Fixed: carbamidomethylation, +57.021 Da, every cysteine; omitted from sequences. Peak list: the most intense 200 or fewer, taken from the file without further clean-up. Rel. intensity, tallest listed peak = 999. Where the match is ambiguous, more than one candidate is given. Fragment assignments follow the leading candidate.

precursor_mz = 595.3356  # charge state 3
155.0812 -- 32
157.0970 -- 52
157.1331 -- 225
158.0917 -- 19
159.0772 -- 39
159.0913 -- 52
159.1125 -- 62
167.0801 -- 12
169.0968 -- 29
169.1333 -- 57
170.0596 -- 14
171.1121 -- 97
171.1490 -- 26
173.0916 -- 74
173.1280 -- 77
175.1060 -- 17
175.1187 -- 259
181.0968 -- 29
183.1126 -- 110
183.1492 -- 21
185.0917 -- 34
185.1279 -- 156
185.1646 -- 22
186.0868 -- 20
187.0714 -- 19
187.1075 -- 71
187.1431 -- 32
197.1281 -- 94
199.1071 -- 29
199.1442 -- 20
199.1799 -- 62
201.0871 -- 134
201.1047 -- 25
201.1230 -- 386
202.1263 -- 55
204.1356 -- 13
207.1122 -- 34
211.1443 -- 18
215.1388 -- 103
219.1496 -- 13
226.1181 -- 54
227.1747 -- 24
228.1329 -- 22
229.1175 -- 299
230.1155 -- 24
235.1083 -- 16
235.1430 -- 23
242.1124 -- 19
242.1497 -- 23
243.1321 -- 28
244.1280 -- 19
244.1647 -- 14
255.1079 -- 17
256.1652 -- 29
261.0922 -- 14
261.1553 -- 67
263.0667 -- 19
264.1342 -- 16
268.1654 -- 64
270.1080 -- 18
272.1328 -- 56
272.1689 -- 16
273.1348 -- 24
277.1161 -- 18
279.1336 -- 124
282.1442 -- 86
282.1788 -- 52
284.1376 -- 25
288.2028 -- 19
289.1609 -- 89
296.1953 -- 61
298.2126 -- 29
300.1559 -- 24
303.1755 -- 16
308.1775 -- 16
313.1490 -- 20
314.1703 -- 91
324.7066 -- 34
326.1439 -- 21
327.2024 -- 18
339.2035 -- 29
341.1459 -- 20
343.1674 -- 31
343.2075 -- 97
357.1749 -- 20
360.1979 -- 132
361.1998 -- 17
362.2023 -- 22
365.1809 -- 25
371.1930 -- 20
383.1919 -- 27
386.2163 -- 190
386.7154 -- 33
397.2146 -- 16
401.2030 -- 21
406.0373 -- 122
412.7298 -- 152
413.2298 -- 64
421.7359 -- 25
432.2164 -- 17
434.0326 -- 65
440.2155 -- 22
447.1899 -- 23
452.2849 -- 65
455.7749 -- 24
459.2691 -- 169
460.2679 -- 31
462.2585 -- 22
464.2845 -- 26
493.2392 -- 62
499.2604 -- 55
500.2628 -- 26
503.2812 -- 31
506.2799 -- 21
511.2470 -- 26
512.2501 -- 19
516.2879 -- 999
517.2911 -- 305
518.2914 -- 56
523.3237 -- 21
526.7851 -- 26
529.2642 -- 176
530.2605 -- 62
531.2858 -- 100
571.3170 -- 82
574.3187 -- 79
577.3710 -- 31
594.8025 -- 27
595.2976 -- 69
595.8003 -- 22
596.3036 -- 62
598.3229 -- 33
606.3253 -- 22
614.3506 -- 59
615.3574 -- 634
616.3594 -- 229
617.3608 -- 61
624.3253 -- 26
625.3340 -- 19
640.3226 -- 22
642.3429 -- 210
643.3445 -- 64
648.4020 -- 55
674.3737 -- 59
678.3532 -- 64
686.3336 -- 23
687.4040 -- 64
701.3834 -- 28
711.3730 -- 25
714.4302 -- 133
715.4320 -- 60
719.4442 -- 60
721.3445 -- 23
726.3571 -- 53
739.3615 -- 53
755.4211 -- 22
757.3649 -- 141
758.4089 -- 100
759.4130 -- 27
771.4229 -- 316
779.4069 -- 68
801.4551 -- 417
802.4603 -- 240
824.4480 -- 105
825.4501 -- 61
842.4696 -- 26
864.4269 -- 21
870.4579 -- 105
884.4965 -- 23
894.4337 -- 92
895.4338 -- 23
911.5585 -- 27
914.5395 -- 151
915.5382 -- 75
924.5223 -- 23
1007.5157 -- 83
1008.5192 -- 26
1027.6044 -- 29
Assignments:
175.1187: y1
289.1609: y2
360.1979: y3
459.2691: y4
516.2879: y5
615.3574: y6
714.4302: y7
801.4551: y8
914.5395: y9
229.1175: b2
686.3336: b7
757.3649: b8
870.4579: b9
158.0917: y1-17
272.1328: y2-17
499.2604: y5-17
739.3615: b8-18
201.1230: a2
157.0970: int(VG)
157.1331: int(AI-28)
159.0772: int(TG)
159.1125: int(SV-28)
169.0968: int(SV-18)
171.1121: int(VA)
171.1490: int(VV-28)
181.0968: int(PT-18)
185.1279: int(AI)
186.0868: int(AN)
187.1075: int(SV)
199.1071: int(PT)
199.1442: int(VV)
199.1799: int(II-28)
227.1747: int(II)
228.1329: int(GVA)
242.1497: int(GAI)
256.1652: int(VVG)
282.1442: int(PTT-18)
298.2126: int(AII)
300.1559: int(PTT)
327.2024: int(VGVA)
401.2030: int(PTTT)
529.2642: int(PTTTGA)
202.1263: a2 iso1
273.1348: y2-17 iso1
361.1998: y3 iso1
460.2679: y4 iso1
500.2628: y5-17 iso1
517.2911: y5 iso1
518.2914: y5 iso2
616.3594: y6 iso1
617.3608: y6 iso2
715.4320: y7 iso1
802.4603: y8 iso1
915.5382: y9 iso1
Candidate: VEPTTTGAIISVVGVANR - 0.99
Mods: none
Molecular formula: C77H134N22O26
Precursor error: +0.6 ppm
Matched intensity: 54%
Bond coverage: 12 of 17
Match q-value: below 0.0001
Species: Ruegeria pomeroyi
Precursor neutral mass: 1782.985 Da

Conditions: The study covers Alteromonas macleodii and Ruegeria pomeroyi DSS-3. The sample: strain: DSS-3; material: cells; medium: acetate. Proteolysis: trypsin. Acquisition was done on Orbitrap Fusion.